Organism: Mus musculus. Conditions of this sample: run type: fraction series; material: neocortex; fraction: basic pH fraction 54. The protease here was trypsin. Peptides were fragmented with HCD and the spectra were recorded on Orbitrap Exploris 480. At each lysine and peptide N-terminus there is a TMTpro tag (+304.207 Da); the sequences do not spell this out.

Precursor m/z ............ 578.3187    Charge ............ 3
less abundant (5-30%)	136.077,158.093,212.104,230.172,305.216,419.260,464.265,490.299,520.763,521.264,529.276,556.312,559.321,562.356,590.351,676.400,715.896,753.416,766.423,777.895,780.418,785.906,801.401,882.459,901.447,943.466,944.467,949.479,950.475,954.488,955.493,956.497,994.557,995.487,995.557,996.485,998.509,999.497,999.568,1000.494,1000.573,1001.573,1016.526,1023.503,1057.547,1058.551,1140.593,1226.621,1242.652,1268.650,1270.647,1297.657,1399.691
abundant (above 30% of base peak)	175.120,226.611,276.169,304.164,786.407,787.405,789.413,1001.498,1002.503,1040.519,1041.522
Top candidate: NASVPNLRGSEER
Est. probability: 99%
Other contenders: n/a
Modified residues: only the fixed ones
Formula: C65[13C]7H122N22[15N]2O25
Error: +8.9 ppm
Matched intensity: 35%
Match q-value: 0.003
Protein: Mitochondrial fission regulator 1-like (Mtfr1l, Q9CWE0)
Protein's organism: Mus musculus
Neutral mass: 1731.934 Da
Peak assignments: 158.093 is y1-NH3; 175.120 is y1; 304.164 is y2; 305.216 is tag ion; 419.260 is b1; 490.299 is b2; 520.763 is y9-NH3++; 521.264 is y9-NH3++ isotope; 529.276 is y9++; 559.321 is b3-H2O; 676.400 is b4; 943.466 is y8-NH3; 1000.573 is b7; 1001.573 is b7 isotope; 1040.519 is y9-NH3; 1041.522 is y9-NH3 isotope; 1057.547 is y9; 1226.621 is y11-NH3; 1297.657 is y12-NH3